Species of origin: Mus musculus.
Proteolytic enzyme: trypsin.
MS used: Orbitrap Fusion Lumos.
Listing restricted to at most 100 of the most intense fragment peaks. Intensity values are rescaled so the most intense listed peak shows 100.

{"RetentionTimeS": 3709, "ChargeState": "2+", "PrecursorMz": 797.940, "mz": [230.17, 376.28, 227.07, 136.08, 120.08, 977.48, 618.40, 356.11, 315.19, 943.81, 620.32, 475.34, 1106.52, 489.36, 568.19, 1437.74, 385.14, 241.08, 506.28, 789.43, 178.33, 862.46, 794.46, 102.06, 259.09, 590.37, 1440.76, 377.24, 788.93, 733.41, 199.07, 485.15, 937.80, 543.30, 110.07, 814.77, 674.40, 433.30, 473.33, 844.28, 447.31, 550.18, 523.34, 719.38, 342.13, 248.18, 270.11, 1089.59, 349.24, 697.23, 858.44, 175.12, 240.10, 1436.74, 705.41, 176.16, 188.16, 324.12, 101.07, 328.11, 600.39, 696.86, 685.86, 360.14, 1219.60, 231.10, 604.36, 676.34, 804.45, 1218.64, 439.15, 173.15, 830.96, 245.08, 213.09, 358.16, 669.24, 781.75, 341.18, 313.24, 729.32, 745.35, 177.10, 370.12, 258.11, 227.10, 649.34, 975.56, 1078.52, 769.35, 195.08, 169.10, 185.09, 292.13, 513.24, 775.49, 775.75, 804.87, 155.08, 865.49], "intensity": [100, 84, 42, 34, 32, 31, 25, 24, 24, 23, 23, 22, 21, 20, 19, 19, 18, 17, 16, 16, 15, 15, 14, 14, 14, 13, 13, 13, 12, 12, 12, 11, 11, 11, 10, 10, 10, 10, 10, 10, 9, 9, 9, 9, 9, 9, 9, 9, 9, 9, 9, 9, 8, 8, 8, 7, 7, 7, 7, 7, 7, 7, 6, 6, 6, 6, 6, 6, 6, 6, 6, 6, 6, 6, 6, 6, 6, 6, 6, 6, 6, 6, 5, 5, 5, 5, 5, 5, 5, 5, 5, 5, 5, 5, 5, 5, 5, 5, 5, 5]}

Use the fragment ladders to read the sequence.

Precursor (2+) at m/z 797.940: neutral mass 1593.865 Da.

The y ions, taken from the C-terminus, build up from water plus a proton (19.018):
y1 376.28: +357.26 = K(+229.16)
y2 489.36: +113.08 = L/I
y3 618.40: +129.04 = E
y? 975.56: +357.16 = a gap, not read here
y? 1089.59: +114.03 = N
y? 1218.64: +129.05 = E
Last y ion to MH+: 376.23 = F with the terminal +229.16

With a proton (1.007) as the starting point, the b ladder from the N-terminus reads:
b1 377.24: +376.23 = F with the terminal +229.16
b2 506.28: +129.04 = E
b3 620.32: +114.04 = N
b4 733.41: +113.09 = L/I
b6 977.48: +244.07 = maybe D + E, or M(+15.99) + P; order not shown
b7 1106.52: +129.04 = E
b8 1219.60: +113.08 = L/I
End of the b ladder to MH+ - H2O: 357.26 = K(+229.16)

What the steps support is [+229.1629]-FENL(244.07 Da)ELK[+229.1629]; they leave the rest open. L = Leu or Ile.

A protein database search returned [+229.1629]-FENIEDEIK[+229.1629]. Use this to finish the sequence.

244.07 = ED (calculated 244.070)
The peptide's calculated mass is 1593.866 Da.

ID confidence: near certain
Fragment assignments:
mz,ion
376.28,y1
489.36,y2
618.40,y3
975.56,y6
1089.59,y7
1218.64,y8
377.24,b1
506.28,b2
620.32,b3
733.41,b4
977.48,b6
1106.52,b7
1219.60,b8
600.39,y3-H2O
349.24,a1
705.41,a4
1078.52,a7
788.93,p-H2O++
789.43,p-NH3++
358.16,internal IED
102.06,imm(E)
120.08,imm(F)
230.17,tag ion